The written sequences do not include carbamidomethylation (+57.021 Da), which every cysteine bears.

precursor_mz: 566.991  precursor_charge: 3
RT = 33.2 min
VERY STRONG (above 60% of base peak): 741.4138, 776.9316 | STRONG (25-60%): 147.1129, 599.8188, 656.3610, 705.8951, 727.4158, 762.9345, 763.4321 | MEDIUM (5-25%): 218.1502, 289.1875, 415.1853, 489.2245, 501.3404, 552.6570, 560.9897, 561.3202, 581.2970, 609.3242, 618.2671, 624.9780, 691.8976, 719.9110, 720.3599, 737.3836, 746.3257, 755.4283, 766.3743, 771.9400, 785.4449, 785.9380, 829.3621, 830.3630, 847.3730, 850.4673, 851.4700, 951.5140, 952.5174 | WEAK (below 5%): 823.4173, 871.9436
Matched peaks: 741.41 = b13 2+; 776.93 = b14 2+; 705.90 = b12 2+; 599.82 = b10 2+; 656.36 = b11 2+; 763.43 = y14-NH3 2+; 762.93 = y14-H2O 2+; 147.11 = y1; 218.15 = y2; 561.32 = precursor-NH3 3+; 289.19 = y3; 719.91 = y13-NH3 2+; 952.52 = b8-H2O; 501.34 = y5; 560.99 = precursor-H2O 3+; 771.94 = y14 2+
Call: (+43.01)-ISTQNRRALDLVAAK (prob. 40%) / something unlisted (prob. 60%)

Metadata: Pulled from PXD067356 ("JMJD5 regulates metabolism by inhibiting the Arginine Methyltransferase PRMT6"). The study covers Homo sapiens and Mus musculus. Recorded for this sample: genotype: JMJD5 catalytically dead mutant. Proteolytic enzyme: trypsin. The instrument in this experiment was Orbitrap Fusion Lumos; ions were fragmented by HCD.